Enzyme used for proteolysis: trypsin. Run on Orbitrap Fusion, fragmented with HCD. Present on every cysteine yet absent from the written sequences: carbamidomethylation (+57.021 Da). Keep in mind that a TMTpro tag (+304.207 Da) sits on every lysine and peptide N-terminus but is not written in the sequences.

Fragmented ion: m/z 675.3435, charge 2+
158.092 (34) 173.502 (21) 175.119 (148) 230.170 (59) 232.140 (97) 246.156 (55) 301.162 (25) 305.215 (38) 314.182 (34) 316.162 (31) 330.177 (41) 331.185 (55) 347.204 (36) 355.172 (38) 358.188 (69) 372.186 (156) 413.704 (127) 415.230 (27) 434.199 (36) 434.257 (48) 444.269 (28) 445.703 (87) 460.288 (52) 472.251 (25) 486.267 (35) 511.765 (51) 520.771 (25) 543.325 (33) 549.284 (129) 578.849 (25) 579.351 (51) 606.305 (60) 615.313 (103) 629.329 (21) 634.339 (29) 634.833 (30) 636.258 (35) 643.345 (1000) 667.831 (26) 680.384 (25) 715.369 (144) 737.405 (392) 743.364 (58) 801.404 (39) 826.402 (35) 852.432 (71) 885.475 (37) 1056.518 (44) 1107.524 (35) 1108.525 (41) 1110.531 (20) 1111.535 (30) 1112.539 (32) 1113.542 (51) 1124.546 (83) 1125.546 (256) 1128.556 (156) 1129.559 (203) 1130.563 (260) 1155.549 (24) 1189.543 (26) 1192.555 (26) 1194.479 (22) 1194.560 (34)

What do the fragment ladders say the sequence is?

Neutral precursor mass: 1348.672 Da, from m/z 675.3435 at charge 2+.

The y ions, taken from the C-terminus, build up from water plus a proton (19.018):
y1 175.119: +156.101 = R
y2 246.156: +71.037 = A
y3 347.204: +101.048 = T
y4 460.288: +113.084 = L/I
y 801.404: +341.116 = a stretch of undetermined residues
Step from the last y ion to MH+: 548.28 = possibly D + E, or M(+15.99) + P, after taking off the terminal +304.21 (order not shown)

b series, read from the N-terminus, beginning at a proton (1.007):
b1 434.257: +433.250 = E with the terminal +304.21
b2 549.284: +115.027 = D
b3 606.305: +57.021 = G
b4 743.364: +137.059 = H

b 743.364 plus y 460.288 differs from the neutral mass plus two protons by 147.03 = M(+15.99)

So the match is EDGHM[Oxidation]ITAR, and its mass works out to 1348.673 Da. The masses do not tell L from I, so that choice is not read from the ladders.

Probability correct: 0.99
Annotated peaks:
m/z 175.119: y1
m/z 246.156: y2
m/z 347.204: y3
m/z 460.288: y4
m/z 801.404: y7
m/z 434.257: b1
m/z 549.284: b2
m/z 606.305: b3
m/z 743.364: b4
m/z 372.186: b4++
m/z 445.703: b5++
m/z 158.092: y1-NH3
m/z 330.177: y3-NH3
m/z 543.325: y5-CH4SO
m/z 680.384: y6-CH4SO
m/z 737.405: y7-CH4SO
m/z 852.432: y8-CH4SO
m/z 826.402: b5-CH4SO
m/z 715.369: a4
m/z 643.345: precursor-CH4SO++
m/z 305.215: intact tag